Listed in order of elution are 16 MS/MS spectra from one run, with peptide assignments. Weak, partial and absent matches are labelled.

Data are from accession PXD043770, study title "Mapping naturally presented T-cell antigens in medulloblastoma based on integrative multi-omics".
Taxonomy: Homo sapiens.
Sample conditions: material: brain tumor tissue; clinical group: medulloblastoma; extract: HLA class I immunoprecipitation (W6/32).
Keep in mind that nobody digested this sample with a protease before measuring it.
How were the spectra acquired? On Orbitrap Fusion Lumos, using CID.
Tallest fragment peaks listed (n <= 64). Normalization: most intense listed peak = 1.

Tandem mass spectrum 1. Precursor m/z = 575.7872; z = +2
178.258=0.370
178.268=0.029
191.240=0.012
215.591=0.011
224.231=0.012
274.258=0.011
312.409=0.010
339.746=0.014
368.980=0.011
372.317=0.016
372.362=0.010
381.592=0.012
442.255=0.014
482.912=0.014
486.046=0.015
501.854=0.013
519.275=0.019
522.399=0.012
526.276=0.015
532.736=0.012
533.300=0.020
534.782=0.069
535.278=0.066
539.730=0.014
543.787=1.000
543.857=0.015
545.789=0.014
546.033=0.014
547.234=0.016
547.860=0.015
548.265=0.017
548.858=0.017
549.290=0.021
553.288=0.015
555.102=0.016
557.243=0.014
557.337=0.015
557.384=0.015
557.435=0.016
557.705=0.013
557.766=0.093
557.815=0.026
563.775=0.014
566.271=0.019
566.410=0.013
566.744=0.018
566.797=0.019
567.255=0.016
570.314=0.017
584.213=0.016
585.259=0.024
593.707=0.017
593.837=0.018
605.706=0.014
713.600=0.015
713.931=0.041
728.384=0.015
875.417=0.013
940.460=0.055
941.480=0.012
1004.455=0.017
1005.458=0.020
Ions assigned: {"442.255": "b3", "543.787": "parent-64^2", "553.288": "b4-17", "570.314": "b4", "728.384": "b6", "875.417": "b7", "940.460": "b8-64", "1004.455": "b8", "1005.458": "b8+i"}
Peptide call: RVWQGTM[+15.9949]EK
P(correct): 90%
Not ruled out: nothing close

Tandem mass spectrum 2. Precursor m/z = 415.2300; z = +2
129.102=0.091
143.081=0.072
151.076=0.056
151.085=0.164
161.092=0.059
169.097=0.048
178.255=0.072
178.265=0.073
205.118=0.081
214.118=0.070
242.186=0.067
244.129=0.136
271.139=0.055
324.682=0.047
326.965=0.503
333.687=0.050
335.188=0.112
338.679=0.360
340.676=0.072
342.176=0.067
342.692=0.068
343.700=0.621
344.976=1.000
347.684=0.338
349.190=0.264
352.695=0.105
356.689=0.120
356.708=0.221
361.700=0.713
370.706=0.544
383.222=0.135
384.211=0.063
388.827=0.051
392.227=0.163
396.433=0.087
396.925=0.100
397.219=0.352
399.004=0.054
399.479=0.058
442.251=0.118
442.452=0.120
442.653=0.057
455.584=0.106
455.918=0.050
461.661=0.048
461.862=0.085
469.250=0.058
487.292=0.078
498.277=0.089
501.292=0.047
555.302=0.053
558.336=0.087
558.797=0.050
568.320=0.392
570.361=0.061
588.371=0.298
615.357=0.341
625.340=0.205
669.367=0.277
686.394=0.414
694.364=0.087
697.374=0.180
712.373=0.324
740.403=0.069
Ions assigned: {"205.118": "y2", "244.129": "y3-18", "347.684": "b8-18^2", "356.689": "b8^2", "469.250": "b5", "568.320": "b6", "625.340": "b7", "694.364": "b8-18", "712.373": "b8"}
Peptide call: TPRGGVGSV
P(correct): 99%
Not ruled out: nothing close
Probable co-eluting peptide: AAAGARAQL, charge 2, m/z 414.74; its peaks: b2 143.081, b3 214.118, b4 271.139, b5 342.176, b6 498.277, y5 558.336, y6 615.357, y7 686.394, b8 697.374

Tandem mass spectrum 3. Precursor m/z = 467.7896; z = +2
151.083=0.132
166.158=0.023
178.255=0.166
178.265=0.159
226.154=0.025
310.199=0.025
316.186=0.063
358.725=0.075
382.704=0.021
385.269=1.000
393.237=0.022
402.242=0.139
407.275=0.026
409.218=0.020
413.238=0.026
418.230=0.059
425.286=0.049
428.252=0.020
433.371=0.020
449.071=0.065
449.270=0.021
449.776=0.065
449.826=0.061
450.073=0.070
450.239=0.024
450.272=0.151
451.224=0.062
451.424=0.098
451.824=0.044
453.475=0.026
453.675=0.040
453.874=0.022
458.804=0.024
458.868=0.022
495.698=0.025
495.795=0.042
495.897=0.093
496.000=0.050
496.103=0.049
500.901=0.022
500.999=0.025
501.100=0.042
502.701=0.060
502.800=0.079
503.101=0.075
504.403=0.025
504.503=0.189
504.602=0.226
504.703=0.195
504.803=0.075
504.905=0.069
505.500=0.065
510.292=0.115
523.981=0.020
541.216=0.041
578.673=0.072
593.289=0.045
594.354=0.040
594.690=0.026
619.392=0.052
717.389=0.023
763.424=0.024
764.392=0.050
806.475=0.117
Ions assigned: {"226.154": "b2", "310.199": "b6^2", "316.186": "y3", "358.725": "b7^2", "393.237": "b8-18^2", "402.242": "b8^2", "407.275": "b4-18", "413.238": "y4", "425.286": "b4", "510.292": "y5", "619.392": "b6", "806.475": "y8"}
Peptide call: KPKAPPPSL
P(correct): 90%
Not ruled out: nothing close

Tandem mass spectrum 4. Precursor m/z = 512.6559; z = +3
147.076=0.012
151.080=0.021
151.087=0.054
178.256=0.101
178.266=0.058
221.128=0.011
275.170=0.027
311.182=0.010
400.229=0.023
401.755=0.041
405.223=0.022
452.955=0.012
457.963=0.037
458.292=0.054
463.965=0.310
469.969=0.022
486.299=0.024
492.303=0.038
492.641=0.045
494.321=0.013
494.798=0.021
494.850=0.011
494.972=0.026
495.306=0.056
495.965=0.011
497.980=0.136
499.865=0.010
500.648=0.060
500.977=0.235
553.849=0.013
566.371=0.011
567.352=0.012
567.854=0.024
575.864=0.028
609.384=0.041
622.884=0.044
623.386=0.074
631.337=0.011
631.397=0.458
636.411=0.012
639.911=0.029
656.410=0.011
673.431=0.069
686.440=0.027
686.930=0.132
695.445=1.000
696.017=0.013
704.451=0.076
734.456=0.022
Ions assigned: {"147.076": "y1", "221.128": "a2", "275.170": "y2", "401.755": "b6^2", "405.223": "b3", "566.371": "y9^2", "567.352": "b9^2", "622.884": "b10-17^2", "631.397": "b10^2", "686.440": "b11-18^2", "686.930": "b11-17^2", "695.445": "b11^2", "734.456": "y6"}
Peptide call: TFRIKRFLAKKQ
P(correct): 90%
Not ruled out: nothing close

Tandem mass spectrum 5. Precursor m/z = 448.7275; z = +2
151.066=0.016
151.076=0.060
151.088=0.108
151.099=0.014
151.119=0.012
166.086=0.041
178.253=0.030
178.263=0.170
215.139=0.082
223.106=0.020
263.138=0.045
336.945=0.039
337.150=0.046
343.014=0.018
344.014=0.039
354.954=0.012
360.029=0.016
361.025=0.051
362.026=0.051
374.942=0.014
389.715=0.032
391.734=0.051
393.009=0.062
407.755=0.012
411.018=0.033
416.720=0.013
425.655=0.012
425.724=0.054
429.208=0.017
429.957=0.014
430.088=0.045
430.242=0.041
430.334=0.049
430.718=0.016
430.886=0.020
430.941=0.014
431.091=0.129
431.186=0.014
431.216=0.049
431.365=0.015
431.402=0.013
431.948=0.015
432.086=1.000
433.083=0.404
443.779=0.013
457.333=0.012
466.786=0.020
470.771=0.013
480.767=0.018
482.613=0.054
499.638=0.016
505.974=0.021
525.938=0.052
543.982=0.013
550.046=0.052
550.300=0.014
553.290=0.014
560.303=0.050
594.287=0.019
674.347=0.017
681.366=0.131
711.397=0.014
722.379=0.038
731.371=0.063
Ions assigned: {"166.086": "y1", "223.106": "y2", "337.150": "y4", "429.208": "b5-18", "560.303": "b6", "594.287": "y7", "674.347": "b8", "722.379": "y8", "731.371": "b9"}
Peptide call: SSKGSLGGGF
P(correct): 90%
Not ruled out: nothing close

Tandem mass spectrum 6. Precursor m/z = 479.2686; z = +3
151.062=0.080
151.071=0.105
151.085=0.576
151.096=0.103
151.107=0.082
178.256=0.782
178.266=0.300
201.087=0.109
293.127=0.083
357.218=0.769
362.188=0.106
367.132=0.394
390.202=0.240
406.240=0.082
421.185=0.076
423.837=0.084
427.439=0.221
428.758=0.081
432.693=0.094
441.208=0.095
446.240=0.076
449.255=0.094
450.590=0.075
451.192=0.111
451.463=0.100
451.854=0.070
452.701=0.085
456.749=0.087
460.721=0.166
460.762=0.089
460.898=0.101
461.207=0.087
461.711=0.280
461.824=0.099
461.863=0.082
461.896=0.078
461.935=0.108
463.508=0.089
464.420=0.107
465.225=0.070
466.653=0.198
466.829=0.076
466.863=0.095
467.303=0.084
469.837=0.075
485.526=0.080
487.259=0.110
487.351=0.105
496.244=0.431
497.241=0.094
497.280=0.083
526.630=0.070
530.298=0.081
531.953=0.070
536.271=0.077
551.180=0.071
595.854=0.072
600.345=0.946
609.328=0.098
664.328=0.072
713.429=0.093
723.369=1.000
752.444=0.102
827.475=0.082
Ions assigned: {"357.218": "b6^2", "362.188": "y6^2", "487.259": "b4", "496.244": "y4", "530.298": "y9-18^2", "600.345": "b5", "609.328": "y5", "713.429": "b6", "723.369": "y6", "827.475": "b7"}
Peptide call: RTTQIINITM[+15.9949]TK
P(correct): 90%
Not ruled out: nothing close

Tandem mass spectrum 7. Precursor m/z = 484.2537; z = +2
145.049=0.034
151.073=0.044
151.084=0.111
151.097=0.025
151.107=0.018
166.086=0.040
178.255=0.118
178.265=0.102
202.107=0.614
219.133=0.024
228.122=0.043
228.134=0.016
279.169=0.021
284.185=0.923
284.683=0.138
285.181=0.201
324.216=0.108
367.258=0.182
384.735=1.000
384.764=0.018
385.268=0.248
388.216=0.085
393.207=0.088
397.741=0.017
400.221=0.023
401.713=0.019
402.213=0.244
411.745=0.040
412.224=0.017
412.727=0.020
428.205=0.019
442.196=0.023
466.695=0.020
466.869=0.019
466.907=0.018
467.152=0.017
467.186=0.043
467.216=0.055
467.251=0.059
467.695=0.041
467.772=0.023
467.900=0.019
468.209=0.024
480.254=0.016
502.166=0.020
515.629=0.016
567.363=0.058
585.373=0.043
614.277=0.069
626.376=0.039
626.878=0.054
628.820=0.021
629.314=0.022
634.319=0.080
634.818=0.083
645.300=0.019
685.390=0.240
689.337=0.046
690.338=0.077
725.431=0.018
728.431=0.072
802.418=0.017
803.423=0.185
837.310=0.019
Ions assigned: {"166.086": "y1", "279.169": "y2", "401.713": "b8^2", "645.300": "y6", "689.337": "b7", "802.418": "b8"}
Peptide call: PPKDHGGIF
P(correct): 90%
Not ruled out: nothing close

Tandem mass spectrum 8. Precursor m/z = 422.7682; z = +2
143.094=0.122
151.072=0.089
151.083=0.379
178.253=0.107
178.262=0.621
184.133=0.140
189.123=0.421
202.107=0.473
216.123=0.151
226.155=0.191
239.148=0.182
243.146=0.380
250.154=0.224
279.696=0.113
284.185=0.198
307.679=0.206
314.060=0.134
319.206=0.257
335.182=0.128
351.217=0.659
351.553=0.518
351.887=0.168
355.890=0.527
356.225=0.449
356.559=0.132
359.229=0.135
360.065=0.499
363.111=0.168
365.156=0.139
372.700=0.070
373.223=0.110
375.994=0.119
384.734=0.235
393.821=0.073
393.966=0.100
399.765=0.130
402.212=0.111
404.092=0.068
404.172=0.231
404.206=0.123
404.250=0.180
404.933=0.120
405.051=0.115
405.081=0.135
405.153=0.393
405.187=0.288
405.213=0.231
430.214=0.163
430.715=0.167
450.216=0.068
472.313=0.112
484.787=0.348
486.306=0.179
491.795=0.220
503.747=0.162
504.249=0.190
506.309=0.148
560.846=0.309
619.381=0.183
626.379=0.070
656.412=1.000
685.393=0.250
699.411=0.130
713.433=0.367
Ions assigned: {"189.123": "y2", "226.155": "b2", "359.229": "y4", "373.223": "b3", "472.313": "y5", "486.306": "b4", "619.381": "y6", "656.412": "b6", "713.433": "b7"}
Peptide call: KPFLGIGL
P(correct): 90%
Not ruled out: KPFLGLLG - 5%
The fragments do not clearly separate these candidates.

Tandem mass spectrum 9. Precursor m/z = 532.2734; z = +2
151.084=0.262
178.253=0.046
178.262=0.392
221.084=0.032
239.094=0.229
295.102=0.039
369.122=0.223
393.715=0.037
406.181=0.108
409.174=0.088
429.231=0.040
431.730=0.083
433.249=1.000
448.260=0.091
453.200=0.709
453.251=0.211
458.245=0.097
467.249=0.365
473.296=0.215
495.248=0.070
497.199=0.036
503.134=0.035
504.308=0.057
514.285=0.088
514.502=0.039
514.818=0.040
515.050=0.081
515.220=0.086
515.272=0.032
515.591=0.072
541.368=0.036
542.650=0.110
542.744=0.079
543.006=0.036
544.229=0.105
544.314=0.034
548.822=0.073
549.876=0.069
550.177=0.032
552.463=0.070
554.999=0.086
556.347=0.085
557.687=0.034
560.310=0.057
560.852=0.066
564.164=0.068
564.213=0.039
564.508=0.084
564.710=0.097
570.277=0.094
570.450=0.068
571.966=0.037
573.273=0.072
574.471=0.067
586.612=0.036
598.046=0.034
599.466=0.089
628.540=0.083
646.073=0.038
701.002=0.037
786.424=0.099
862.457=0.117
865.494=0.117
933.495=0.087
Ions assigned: no assignments
Peptide call: no peptide assigned

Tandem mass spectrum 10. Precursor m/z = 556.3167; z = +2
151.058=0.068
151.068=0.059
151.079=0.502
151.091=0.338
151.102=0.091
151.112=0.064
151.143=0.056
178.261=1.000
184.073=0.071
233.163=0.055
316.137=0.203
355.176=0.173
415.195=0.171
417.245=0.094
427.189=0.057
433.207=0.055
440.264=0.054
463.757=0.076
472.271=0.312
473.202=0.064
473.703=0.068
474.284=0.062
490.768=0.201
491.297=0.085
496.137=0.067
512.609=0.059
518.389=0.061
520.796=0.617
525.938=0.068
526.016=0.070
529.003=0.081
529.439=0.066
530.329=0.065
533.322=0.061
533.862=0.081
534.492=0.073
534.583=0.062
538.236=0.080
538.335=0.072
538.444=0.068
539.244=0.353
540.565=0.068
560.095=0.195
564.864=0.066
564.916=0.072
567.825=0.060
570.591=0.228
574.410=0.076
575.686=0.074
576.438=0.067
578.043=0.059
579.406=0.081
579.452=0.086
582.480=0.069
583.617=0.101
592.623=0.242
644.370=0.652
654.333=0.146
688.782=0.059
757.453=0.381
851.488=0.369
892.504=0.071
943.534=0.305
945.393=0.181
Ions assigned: {"355.176": "b3", "417.245": "y3", "463.757": "y7-17^2", "472.271": "y7^2", "490.768": "b8^2", "520.796": "y8^2", "530.329": "y4", "644.370": "y5", "757.453": "y6", "851.488": "b7", "943.534": "y7"}
Peptide call: APWLNLREL
P(correct): 99%
Not ruled out: nothing close

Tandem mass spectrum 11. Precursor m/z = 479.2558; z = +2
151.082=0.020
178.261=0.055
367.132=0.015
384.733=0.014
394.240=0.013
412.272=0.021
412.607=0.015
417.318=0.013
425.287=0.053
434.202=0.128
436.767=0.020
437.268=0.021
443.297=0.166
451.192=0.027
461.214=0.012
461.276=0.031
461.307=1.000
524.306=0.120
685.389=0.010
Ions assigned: {"434.202": "y4", "524.306": "b5"}
Peptide call: VPDLVPGNF
P(correct): 60%
Not ruled out: none of these - 40%

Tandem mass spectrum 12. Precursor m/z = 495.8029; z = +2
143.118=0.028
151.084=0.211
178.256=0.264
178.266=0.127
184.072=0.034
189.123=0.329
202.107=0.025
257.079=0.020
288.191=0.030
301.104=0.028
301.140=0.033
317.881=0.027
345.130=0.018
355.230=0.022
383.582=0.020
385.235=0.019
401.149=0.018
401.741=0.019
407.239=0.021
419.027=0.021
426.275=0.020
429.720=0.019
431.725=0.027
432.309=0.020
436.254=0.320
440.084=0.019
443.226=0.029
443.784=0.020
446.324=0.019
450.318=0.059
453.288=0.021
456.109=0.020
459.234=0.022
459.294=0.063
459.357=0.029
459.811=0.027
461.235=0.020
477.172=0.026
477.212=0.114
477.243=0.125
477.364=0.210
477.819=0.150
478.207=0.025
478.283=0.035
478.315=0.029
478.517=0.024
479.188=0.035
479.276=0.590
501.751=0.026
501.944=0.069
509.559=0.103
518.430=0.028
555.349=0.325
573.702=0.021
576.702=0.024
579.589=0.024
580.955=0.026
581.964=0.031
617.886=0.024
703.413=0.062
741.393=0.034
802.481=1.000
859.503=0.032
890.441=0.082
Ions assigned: {"189.123": "y2", "288.191": "y3", "436.254": "b5", "555.349": "y6", "703.413": "b8", "802.481": "b9", "859.503": "b10"}
Peptide call: APAPVGPLVGL
P(correct): 90%
Not ruled out: nothing close

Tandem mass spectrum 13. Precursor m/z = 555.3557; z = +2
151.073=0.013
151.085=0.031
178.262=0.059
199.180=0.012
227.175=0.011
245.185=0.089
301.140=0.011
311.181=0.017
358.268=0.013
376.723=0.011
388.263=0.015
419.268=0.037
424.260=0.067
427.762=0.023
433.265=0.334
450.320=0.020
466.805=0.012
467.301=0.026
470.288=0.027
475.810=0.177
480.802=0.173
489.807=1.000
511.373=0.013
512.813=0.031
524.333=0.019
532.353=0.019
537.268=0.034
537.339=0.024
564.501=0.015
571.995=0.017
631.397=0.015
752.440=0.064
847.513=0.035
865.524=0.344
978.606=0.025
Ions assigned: {"227.175": "y2-18", "245.185": "y2", "311.181": "b3", "358.268": "y3", "376.723": "b8^2", "424.260": "b9-18^2", "433.265": "b9^2", "480.802": "b10-18^2", "489.807": "b10^2", "752.440": "b8", "847.513": "b9-18", "865.524": "b9", "978.606": "b10"}
Peptide call: GPRGALSLLLL
P(correct): 90%
Not ruled out: nothing close

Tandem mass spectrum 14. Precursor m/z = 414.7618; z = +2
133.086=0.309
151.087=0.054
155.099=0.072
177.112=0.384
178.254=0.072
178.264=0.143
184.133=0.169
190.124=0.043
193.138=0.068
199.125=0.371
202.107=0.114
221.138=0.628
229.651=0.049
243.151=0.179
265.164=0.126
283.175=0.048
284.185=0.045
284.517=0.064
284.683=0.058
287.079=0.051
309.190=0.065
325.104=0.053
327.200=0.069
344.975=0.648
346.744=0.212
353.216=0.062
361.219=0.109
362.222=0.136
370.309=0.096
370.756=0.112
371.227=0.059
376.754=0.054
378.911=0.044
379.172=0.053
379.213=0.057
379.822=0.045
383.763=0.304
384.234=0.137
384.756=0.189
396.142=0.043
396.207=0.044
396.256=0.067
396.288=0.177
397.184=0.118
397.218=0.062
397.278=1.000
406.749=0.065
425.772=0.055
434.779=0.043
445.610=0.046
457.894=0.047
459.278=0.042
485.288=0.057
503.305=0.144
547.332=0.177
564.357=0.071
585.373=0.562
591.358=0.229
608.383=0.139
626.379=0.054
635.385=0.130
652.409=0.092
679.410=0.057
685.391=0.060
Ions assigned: no assignments
Peptide call: no confident match

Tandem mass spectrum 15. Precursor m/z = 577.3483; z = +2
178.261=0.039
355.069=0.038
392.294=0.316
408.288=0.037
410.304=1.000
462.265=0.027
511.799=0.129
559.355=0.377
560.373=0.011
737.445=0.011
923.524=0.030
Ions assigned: {"462.265": "b7^2", "511.799": "b8^2", "737.445": "b6", "923.524": "b7"}
Peptide call: RAIPIWWVL
P(correct): 90%
Not ruled out: nothing close

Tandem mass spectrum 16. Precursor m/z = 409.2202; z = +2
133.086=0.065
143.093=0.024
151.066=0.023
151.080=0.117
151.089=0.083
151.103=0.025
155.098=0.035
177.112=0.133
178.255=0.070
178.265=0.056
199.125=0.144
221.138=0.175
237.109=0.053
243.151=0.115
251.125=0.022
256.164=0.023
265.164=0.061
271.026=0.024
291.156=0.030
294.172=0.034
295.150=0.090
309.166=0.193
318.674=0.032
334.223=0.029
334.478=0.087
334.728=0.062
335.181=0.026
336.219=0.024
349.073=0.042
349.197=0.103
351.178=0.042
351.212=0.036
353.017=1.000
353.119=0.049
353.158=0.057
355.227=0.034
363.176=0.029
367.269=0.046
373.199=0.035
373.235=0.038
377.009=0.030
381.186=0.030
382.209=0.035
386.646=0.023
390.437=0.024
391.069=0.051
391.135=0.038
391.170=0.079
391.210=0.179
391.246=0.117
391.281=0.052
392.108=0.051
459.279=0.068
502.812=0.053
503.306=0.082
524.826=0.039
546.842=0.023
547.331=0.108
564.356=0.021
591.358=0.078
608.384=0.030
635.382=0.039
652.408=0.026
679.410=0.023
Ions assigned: no assignments
Peptide call: unknown